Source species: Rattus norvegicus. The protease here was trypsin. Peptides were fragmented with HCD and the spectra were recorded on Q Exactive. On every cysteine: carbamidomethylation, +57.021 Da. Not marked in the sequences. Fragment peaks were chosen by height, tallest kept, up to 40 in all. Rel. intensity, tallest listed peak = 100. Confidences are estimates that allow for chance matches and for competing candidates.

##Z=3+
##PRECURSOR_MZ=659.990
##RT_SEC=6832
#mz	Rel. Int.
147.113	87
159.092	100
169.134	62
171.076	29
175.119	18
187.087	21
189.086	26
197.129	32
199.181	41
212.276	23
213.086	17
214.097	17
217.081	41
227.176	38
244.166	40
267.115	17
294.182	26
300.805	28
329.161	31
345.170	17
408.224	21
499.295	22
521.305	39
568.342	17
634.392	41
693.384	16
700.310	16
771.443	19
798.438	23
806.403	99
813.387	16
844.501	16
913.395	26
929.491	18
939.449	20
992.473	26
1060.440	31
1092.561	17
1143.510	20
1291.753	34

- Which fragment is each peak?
  147.113 [y1 +K] | 294.182 [y2 +F] | 408.224 [y3 +N] | 521.305 [y4 +I] | 634.392 [y5 +L] | 771.443 [y6 +H] | 217.081 [b2 +TD] | 913.395 [b7] | 1060.440 [b8 +M[+15.9949]] | 1143.510 [b9-64] | 189.086 [a2]

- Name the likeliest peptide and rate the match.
  TDYDRYVM[+15.9949]FHLINFK
Posterior probability: 99%